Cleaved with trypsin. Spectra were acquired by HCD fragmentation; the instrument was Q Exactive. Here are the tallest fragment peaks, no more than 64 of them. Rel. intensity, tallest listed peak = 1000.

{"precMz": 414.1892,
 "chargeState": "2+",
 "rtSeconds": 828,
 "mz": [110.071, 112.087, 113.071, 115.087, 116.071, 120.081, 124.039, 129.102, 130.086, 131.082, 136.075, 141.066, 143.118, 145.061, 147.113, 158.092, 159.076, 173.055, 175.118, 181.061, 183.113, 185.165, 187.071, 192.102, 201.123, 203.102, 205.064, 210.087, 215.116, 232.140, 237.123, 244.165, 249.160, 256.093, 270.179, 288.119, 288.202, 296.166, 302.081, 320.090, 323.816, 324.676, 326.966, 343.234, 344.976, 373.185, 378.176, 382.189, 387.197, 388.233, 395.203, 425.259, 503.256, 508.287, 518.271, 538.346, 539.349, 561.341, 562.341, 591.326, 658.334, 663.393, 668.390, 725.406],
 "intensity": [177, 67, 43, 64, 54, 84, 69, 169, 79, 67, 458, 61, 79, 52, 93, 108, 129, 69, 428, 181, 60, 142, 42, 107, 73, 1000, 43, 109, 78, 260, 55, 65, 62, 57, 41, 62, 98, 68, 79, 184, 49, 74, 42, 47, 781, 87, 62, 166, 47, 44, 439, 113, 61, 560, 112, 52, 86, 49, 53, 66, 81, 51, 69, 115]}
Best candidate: DGM(ox)LYGR
Confidence: confident
Lower-ranked matches: none close
Formula: C34H54N10O12S
Calculated monoisotopic mass: 826.3643 Da
Precursor mass error: -0.6 ppm
Share of listed intensity explained: 37%
Bond coverage: 5 of 6
Neutral mass: 826.364 Da
Peak identities:
175.12,y1
232.14,y2
395.20,y3
508.29,y4
173.06,b2
320.09,b3
158.09,y1-NH3
215.12,y2-NH3
378.18,y3-NH3
591.33,y5-CH4SO
256.09,b3-CH4SO
302.08,b3-H2O
145.06,a2
382.19,precursor-CH4SO++
112.09,imm(R-NH3)
136.08,imm(Y)